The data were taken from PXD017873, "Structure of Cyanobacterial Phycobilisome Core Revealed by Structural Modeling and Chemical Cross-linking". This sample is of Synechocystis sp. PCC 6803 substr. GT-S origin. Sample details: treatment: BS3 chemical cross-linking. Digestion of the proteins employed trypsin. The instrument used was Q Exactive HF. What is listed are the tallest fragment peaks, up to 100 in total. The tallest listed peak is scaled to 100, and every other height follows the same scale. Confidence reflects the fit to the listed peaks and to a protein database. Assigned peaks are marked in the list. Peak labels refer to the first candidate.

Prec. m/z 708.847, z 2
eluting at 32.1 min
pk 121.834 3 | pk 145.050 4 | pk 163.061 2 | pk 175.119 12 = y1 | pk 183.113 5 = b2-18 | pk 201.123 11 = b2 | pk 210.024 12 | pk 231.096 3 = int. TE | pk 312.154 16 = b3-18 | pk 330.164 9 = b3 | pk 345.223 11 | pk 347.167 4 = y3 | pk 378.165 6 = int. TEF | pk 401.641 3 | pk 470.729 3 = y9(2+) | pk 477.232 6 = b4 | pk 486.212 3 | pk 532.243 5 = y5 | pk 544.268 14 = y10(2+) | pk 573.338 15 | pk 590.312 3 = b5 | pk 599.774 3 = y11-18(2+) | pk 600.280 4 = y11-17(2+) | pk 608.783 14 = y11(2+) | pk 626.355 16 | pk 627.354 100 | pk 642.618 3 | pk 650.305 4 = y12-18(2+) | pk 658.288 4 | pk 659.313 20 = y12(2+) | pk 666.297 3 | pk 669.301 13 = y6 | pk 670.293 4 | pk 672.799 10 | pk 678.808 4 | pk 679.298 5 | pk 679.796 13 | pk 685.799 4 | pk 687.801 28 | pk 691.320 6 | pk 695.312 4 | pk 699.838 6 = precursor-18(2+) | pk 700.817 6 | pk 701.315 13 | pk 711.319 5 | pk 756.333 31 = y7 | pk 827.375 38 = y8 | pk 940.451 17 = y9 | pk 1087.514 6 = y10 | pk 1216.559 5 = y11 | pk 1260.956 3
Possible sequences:
1. VTEFLASHNAGDR	99%
Chemical formula: C60H93N19O21; Explained intensity: 48%; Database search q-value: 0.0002; Protein: Cytochrome b6-f complex iron-sulfur subunit 2 (petC2, P26290); Location: 66-78; Stretches of unproven order: N9-A10, G11-D12